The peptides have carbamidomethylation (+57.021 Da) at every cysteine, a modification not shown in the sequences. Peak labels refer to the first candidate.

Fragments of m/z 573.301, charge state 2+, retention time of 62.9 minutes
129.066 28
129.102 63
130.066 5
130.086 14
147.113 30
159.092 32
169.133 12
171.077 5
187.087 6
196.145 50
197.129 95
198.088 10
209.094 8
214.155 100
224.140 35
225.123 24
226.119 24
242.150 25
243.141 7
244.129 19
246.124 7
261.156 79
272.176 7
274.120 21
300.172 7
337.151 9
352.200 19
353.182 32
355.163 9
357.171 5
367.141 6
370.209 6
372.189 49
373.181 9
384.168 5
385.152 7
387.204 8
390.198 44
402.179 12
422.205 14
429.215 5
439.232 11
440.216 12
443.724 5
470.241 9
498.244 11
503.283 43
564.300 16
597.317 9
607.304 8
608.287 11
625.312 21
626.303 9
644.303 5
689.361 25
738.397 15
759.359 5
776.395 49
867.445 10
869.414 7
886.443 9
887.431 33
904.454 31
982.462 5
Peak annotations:
- y1 +K, 147.11
- y2 +N, 261.16
- y3 +E, 390.20
- y4 +I, 503.28
- y5 +W, 689.36
- y6 +S, 776.40
- y7 +Q, 904.45
- b2 +QI, 242.15
- b3 +Q, 370.21
- y1-H2O, 129.10
- y1-NH3, 130.09
- y2-NH3, 244.13
- y3-H2O, 372.19
- y4-H2O^2+, 243.14
- y7-H2O, 886.44
- y7-NH3, 887.43
- y7-H2O^2+, 443.72
- b2-H2O, 224.14
- b2-NH3, 225.12
- b3-H2O, 352.20
- b3-NH3, 353.18
- b4-H2O, 439.23
- b4-NH3, 440.22
- b5-H2O, 625.31
- b6-H2O, 738.40
- b7-H2O, 867.45
- b8-NH3, 982.46
- a2, 214.16
- precursor-H2O^2+, 564.30
- SW-CO internal, 246.12
- WI-CO internal, 272.18
- SW internal, 274.12
- WI internal, 300.17
- QSW-H2O internal, 384.17
- SWI internal, 387.20
- QSW internal, 402.18
- WIE internal, 429.22
- immonium W, 159.09
Call: QIQSWIENK
Confidence: 99%
Mods: none
Formula: C51H80N14O16
Intensity explained: 71%
Neutral mass: 1144.587 Da

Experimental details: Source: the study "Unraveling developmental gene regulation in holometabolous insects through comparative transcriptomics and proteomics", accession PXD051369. The sample was obtained from Bombyx mori. Sample details: material: whole animal; time: egg, freshly laid (white); stage: egg. Peptides were produced with trypsin as the protease. Run on Orbitrap Exploris 480, fragmented with HCD.